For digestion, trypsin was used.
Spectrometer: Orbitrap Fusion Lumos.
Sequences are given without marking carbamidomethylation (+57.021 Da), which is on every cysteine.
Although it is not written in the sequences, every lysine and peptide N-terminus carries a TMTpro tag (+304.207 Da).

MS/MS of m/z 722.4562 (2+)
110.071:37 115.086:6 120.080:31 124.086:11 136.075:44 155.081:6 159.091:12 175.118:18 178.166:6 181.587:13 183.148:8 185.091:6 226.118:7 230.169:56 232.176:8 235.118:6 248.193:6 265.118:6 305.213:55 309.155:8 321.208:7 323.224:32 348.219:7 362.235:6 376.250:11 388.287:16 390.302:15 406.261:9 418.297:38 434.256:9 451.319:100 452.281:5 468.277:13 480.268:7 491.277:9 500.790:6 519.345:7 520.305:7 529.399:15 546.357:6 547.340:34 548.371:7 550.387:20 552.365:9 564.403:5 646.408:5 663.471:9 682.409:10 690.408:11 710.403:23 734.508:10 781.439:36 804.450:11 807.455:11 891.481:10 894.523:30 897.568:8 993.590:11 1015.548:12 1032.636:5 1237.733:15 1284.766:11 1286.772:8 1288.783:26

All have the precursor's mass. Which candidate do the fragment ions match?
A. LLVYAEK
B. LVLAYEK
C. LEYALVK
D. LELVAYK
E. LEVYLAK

C, namely LEYALVK.

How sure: confident, 98%
Annotation:
ion	m/z
imm. Y	136.08
cleaved tag	305.21
a1	390.30
b1	418.30
y1	451.32
a2	519.35
b2	547.34
y2	550.39
y3	663.47
a3	682.41
b3	710.40
y4	734.51
b4	781.44
b5	894.52
y5	897.57
b6	993.59